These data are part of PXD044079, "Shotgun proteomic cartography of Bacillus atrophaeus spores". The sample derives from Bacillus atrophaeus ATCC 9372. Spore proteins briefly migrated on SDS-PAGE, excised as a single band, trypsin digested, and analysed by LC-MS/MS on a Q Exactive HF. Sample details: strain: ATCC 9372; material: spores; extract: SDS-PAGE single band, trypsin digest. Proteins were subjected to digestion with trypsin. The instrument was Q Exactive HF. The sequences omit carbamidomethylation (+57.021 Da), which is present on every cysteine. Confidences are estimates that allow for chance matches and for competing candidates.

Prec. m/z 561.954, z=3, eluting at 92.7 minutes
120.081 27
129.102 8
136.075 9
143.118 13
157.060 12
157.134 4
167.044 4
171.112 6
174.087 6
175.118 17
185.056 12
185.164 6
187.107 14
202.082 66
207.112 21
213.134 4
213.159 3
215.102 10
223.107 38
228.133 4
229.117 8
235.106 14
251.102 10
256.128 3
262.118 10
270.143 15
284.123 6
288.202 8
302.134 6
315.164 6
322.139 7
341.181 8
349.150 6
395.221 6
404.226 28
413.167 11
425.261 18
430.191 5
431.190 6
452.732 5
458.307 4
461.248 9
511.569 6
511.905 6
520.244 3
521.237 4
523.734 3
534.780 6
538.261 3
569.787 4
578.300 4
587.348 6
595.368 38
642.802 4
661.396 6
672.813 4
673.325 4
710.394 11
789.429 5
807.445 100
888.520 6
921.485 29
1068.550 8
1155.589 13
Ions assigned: 175.118 [y1], 288.202 [y2], 425.261 [y3], 213.134 [y3^2+], 595.368 [y5], 710.394 [y6], 807.445 [y7], 404.226 [y7^2+], 921.485 [y8], 461.248 [y8^2+], 1068.550 [y9], 534.780 [y9^2+], 1155.589 [y10], 578.300 [y10^2+], 202.082 [b2], 315.164 [b3], 430.191 [b4], 789.429 [y7-18], 395.221 [y7-18^2+], 452.732 [y8-17^2+], 569.787 [y10-17^2+], 185.056 [b2-17], 413.167 [b4-17], 174.087 [a2], 143.118 [internal GI-28], 171.112 [internal GI], 187.107 [internal VS], 207.112 [internal SF-28], 215.102 [internal DV], 228.133 [internal NL], 229.117 [internal LD], 235.106 [internal SF], 262.118 [internal FN], 284.123 [internal DVS-18], 302.134 [internal DVS], 349.150 [internal SFN], 120.081 [F immonium]
Top candidate: SNLDVSFNPDGIHIR (prob. 99%)
Modified residues: none | Molecular formula: C73H114N22O24 | Calculated monoisotopic mass: 1682.8376 Da | Residues whose order the peaks leave open: S1-N2, G11-I12